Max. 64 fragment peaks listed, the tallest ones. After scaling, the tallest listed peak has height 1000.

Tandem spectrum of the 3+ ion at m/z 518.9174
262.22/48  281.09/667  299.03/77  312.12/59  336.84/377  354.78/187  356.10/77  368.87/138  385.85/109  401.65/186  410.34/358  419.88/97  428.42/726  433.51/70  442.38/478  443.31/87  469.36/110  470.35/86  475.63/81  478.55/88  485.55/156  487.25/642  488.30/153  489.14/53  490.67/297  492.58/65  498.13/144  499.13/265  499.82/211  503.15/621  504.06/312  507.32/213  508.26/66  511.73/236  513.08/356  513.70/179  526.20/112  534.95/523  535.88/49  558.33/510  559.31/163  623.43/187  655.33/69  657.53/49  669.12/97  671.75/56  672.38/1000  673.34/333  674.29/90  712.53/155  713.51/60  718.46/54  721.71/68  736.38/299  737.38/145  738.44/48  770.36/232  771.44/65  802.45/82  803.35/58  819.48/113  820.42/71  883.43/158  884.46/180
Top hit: IQHEDIFNAMHSI [99%]
PTMs: none; Chemical formula: C68H103N19O21S; Monoisotopic mass: 1553.7297 Da; Matched intensity: 51%; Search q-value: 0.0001; Protein: UPF0237 protein B2M23_19305 (B2M23_19305, A0A0U2WTL1); Protein positions: 77-89; Protein's organism: Eubacterium limosum; Order taken from the database: I1-Q2, H3-D5, S12-I13
Marked peaks: 312.12 [b5²⁺]; 336.84 [y6²⁺]; 356.10 [y3]; 368.87 [b6²⁺]; 410.34 [y7²⁺]; 442.38 [b7²⁺]; 487.25 [y4]; 488.30 [y4+i]; 513.08 [precursor-H2O³⁺]; 534.95 [b9²⁺]; 558.33 [y5]; 559.31 [y5+i]; 623.43 [b5]; 655.33 [y6-NH3]; 657.53 [y11²⁺]; 669.12 [b11²⁺]; 672.38 [y6]; 673.34 [y6+i]; 712.53 [b12²⁺ or y12-H2O²⁺]; 718.46 [b6-H2O]; 736.38 [b6]; 737.38 [b6+i]; 802.45 [y7-NH3]; 819.48 [y7]; 820.42 [y7+i]; 883.43 [b7]

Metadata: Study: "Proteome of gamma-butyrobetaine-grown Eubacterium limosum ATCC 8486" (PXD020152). The sample was prepared from Eubacterium limosum. Sample details: strain: ATCC 8486; genome: CP019962.1; material: cells; treatment: gamma-butyrobetaine as growth substrate; dose: 50 mM; medium: defined anaerobic low salt medium. Peptides were produced with trypsin as the protease. Acquired on Orbitrap Fusion. Fragment tolerance: 0.5 m/z.